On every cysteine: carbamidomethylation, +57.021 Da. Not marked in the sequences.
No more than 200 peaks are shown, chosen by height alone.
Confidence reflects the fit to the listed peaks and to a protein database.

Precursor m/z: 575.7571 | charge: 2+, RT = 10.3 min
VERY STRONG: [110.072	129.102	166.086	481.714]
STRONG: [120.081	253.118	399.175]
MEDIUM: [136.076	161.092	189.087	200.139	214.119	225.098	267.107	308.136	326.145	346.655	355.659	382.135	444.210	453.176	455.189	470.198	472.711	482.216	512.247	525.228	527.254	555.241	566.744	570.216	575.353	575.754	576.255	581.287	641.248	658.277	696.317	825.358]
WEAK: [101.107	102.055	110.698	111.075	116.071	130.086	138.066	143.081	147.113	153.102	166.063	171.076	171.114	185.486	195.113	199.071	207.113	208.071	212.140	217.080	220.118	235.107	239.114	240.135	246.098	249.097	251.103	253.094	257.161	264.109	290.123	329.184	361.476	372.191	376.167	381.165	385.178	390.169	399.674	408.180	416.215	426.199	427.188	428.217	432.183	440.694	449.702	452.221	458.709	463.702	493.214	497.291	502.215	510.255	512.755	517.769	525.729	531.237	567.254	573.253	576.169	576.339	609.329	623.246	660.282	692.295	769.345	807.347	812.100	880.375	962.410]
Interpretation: TSHEDAKESF (prob. 0.99)
Formula: C48H71N13O20
Calculated mass: 1149.4938 Da
Error: +5.1 ppm
Residues whose order the peaks leave open: none
Ions assigned: y1 at 166.09; y2 at 253.12; y4 at 510.26; y5 at 581.29; y6 at 696.32; y7 at 825.36; y8 at 962.41; y8^2+ at 481.71; y9^2+ at 525.23; b2 at 189.09; b3 at 326.15; b4 at 455.19; b5 at 570.22; b6 at 641.25; b7 at 769.35; b7^2+ at 385.18; b8^2+ at 449.70; b9^2+ at 493.21; y2-H2O at 235.11; y7-H2O at 807.35; y8-H2O^2+ at 472.71; b2-H2O at 171.08; b3-H2O at 308.14; b6-H2O at 623.25; b7-H2O^2+ at 376.17; b8-H2O at 880.38; b8-H2O^2+ at 440.69; a2 at 161.09; precursor-H2O^2+ at 566.74; precursor^2+ at 575.75; internal-ES-H2O at 199.07; internal-AK at 200.14; internal-ES at 217.08; internal-SH at 225.10; internal-HE-CO at 239.11; internal-HE-H2O at 249.10; internal-HE at 267.11; internal-AKE at 329.18; internal-HED at 382.14; internal-AKES at 416.22; internal-EDAK at 444.21; immonium K at 101.11; immonium E at 102.06; immonium H at 110.07; immonium F at 120.08; immonium H isotope at 111.08; y8^2+ isotope at 482.22; y9^2+ isotope at 525.73; precursor^2+ isotope at 576.26

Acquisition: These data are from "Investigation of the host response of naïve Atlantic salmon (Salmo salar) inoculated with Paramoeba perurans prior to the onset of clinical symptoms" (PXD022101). The analysed material came from Salmo salar. The digest was prepared with trypsin. Spectra were acquired by HCD fragmentation; the instrument was Q Exactive.